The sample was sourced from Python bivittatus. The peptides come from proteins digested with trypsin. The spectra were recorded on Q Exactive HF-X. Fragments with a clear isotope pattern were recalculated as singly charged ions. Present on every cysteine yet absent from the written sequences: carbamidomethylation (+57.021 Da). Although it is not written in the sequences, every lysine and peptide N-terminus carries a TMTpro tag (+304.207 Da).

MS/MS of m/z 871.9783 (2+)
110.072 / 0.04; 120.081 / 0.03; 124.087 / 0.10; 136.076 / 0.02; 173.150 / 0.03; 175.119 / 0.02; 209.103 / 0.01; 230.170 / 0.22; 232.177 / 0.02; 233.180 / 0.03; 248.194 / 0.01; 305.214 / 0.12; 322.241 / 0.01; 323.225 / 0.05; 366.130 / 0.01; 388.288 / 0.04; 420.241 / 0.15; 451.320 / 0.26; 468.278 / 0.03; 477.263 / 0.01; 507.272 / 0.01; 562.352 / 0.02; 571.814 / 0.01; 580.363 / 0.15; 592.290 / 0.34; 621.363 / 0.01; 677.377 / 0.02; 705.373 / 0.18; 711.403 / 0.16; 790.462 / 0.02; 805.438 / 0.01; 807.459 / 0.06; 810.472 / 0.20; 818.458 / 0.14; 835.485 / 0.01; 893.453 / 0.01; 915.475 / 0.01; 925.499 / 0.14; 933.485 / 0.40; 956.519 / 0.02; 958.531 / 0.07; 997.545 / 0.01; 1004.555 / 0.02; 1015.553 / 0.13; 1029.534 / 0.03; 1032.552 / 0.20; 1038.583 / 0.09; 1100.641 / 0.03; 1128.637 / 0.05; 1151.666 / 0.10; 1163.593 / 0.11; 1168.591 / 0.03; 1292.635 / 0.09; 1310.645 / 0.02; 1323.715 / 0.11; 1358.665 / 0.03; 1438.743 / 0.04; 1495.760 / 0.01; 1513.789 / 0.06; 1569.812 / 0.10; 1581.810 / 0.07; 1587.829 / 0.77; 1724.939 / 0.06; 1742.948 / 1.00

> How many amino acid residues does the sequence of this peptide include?
Its length is 10 residues.

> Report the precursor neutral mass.
M = (m/z − 1.00728) × 2 = 1741.942 Da.

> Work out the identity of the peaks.
y1 +K 451.320
y2 +E 580.363
y3 +M 711.403
y4 +V 810.472
y5 +D 925.499
y6 +I 1038.583
y7 +I 1151.666
y9 +GD 1323.715
b1 +D 420.241
b2 +G 477.263
b3 +D 592.290
b4 +I 705.373
b5 +I 818.458
b6 +D 933.485
b7 +V 1032.552
b8 +M 1163.593
b9 +E 1292.635
y2-H2O 562.352
b6-H2O 915.475
a4 677.377
a5 790.462
a7 1004.555
precursor 1742.948
whole tag 305.214

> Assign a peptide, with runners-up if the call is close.
1. DGDIIDVMEK (prob. 99%)

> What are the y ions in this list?
y1, y2, y3, y4, y5, y6, y7 and y9.

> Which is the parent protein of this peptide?
Sorbin and SH3 domain-containing protein 1 isoform X2 (SORBS1, A0A9F5IIA5), residues 713 to 722.

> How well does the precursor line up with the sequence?
Calculated m/z: 871.9781; error: +0.2 ppm.